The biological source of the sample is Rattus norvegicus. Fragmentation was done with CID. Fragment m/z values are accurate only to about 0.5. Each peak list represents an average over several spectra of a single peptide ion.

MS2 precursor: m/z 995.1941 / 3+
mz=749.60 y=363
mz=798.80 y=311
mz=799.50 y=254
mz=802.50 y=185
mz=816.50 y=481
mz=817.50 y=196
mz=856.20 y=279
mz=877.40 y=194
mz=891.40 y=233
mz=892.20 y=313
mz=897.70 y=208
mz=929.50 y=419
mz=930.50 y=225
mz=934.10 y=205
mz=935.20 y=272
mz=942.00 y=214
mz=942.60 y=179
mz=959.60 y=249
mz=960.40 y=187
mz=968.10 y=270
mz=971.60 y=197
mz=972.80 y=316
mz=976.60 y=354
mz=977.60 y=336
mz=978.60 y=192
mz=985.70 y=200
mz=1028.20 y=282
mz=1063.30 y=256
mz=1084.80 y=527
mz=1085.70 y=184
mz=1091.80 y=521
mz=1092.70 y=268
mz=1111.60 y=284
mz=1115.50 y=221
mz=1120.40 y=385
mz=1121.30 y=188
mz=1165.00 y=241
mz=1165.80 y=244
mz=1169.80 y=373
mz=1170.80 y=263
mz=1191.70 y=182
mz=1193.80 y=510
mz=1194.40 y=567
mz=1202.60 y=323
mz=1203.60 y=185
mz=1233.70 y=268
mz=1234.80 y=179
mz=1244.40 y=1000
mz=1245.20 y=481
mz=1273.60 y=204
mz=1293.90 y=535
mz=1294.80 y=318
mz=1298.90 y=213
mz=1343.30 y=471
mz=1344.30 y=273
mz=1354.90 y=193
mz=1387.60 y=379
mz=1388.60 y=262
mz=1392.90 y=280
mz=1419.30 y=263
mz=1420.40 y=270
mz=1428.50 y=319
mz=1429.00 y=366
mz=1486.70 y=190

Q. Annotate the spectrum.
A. b15++ = 749.60, b16++ = 798.80, b8 = 802.50, y7 = 816.50, y7 isotope = 817.50, b17++ = 856.20, b18++ = 891.40, y8 = 929.50, y8 isotope = 930.50, b19++ = 935.20, b20++ = 1028.20, y19++ = 1063.30, b21++ = 1084.80, y20++ = 1091.80, y9 = 1115.50, b22++ = 1120.40, y21++ = 1165.00, b23++ = 1169.80, y22++ = 1193.80, y10 = 1202.60, y10 isotope = 1203.60, b24++ = 1233.70, y23++ = 1244.40, y11 = 1273.60, y24++ = 1293.90, y25++ = 1343.30, b26++ = 1354.90, y12 = 1387.60, y12 isotope = 1388.60, y26++ = 1392.90, b27++ or y27-H2O++ = 1419.30, y27++ = 1428.50, y13 = 1486.70

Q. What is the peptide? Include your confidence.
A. KAVVVTGFGPFGEHAVNASWIAVQELEK - 0.99

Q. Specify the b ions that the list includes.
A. b8, b15, b16, b17, b18, b19, b20, b21, b22, b23, b24 and b26.

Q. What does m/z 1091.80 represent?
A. Peak m/z 1091.80 -> y20++: the last 20 residues (GPFGEHAVNASWIAVQELEK), charge 2+.

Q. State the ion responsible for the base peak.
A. For m/z 1244.40, the assignment is y23++: the last 23 residues (TGFGPFGEHAVNASWIAVQELEK), charge 2+.